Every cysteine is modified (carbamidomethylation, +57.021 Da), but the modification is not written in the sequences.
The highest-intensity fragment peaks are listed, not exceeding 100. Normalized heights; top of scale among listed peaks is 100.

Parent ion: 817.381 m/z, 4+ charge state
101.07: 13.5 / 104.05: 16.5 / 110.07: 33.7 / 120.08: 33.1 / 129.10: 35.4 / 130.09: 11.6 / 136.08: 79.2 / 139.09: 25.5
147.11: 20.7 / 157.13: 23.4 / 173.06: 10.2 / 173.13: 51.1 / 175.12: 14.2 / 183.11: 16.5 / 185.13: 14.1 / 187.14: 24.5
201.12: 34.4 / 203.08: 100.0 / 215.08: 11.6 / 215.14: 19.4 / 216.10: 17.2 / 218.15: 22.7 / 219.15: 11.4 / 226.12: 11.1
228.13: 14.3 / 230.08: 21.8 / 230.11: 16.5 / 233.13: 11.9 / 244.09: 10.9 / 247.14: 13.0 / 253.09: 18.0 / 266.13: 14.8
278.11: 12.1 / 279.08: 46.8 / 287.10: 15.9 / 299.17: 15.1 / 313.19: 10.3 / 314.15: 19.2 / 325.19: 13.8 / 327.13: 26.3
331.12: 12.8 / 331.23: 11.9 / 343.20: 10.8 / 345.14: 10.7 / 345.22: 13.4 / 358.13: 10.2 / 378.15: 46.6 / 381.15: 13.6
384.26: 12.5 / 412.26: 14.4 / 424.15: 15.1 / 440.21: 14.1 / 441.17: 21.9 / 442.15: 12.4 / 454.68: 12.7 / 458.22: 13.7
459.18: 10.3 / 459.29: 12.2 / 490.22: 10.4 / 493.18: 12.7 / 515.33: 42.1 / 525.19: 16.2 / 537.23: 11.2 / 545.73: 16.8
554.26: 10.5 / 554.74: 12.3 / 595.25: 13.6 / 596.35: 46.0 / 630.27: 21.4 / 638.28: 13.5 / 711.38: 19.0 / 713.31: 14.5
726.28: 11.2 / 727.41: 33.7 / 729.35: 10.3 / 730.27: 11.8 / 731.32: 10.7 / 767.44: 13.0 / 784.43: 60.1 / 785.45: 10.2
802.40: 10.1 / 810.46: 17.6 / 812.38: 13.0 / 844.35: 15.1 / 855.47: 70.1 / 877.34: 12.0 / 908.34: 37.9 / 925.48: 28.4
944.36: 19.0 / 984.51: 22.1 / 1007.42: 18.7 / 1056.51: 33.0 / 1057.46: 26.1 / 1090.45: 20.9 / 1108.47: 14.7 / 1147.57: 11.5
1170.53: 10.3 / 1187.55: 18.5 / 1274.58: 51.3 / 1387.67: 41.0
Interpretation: M(+15.99)MVDKDGDVTVTNDGATILSMMDVDHQIAK
Probability correct: 0.55
Could also be: MM(+15.99)VDKDGDVTVTNDGATILSMMDVDHQIAK, 0.45
Protein match: T-complex protein 1 subunit epsilon (CCT5, P48643)
Residues: 60-89
Species: Homo sapiens
Observed mass: 3265.495 Da
Fragment ions (top candidate): 1274.58 [y11] | 279.08 [b2] | 378.15 [b3] | 596.35 [y5] | 1387.67 [y12] | 908.34 [b8] | 129.10 [y1-H2O] | 201.12 [y2-NH3] | 110.07 [imm H] | 1056.51 [y9] | 925.48 [y8] | 218.15 [y2] | 1090.45 [b10-H2O] | 147.11 [y1] | 314.15 [b3-CH4SO] | 711.38 [y6] | 1007.42 [b9] | 1187.55 [y10] | 810.46 [y7] | 545.73 [b10-H2O^2] | 230.11 [GAT internal] | 104.05 [imm M] | 287.10 [NDG internal] | 844.35 [b8-CH4SO] | 1108.47 [b10] | 381.15 [DHQ internal] | 101.07 [imm Q] | 331.12 [TND internal] | 454.68 [b8^2] | 493.18 [b4] | 554.74 [b10^2] | 459.29 [y4] | 331.23 [y3] | 130.09 [y1-NH3] | 215.08 [b2-CH4SO] | 244.09 [DGA internal] | 343.20 [VDK internal] | 345.14 [DGAT internal] | 313.19 [QIA internal] | 1170.53 [y10-NH3] | 358.13 [NDGA internal]

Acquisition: The specimen is from Homo sapiens. Conditions of this sample: strain: HCT116; material: cultured cells; extract: cytoplasmic fraction; treatment: untreated; method: shotgun LC-MS/MS, Q Exactive. Protease for the digest: trypsin. MS2 fragmentation method: HCD.